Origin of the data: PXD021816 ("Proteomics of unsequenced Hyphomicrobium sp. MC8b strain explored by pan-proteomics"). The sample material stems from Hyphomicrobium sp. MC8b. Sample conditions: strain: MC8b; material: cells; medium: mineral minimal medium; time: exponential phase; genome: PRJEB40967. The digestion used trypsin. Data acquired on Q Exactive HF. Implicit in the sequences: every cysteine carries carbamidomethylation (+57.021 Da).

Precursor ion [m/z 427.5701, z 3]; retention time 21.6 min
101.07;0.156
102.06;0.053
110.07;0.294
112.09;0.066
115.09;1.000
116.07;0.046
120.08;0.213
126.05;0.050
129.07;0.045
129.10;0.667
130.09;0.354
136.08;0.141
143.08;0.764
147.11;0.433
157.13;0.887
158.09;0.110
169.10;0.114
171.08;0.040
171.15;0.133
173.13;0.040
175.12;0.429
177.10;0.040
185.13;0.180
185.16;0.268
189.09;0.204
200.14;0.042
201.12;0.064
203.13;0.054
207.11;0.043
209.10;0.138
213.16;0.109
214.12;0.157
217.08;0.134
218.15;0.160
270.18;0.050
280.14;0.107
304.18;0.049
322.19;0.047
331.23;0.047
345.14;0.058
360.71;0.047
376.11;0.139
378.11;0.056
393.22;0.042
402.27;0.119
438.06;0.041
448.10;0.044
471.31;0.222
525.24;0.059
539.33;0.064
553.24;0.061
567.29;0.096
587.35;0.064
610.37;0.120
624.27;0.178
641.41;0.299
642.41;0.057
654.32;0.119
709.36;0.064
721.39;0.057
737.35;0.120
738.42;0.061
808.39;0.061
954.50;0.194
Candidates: {"AAAISEQAHALAK": "99%"}
Elemental formula: C55H93N17O18; Precursor error: +0.0 ppm; Backbone bonds with an ion: 10 of 12; Protein: Glycine--tRNA ligase beta subunit (glyS, N0BAE5); Order not shown by the fragments: S5-E6
Assigned peaks: 101.07 (imm. Q), 102.06 (imm. E), 110.07 (imm. H), 115.09 (a2+), 129.10 (y1-H2O+), 130.09 (y1-NH3+), 143.08 (b2+), 147.11 (y1+), 200.14 (y2-H2O+), 201.12 (y2-NH3+), 214.12 (b3+), 218.15 (y2+), 280.14 (int AHA), 322.19 (int HAL), 331.23 (y3+), 345.14 (int SEQ), 393.22 (int AHAL), 402.27 (y4+), 539.33 (y5+), 610.37 (y6+), 721.39 (y7-NH3+), 738.42 (y7+), 954.50 (y9+)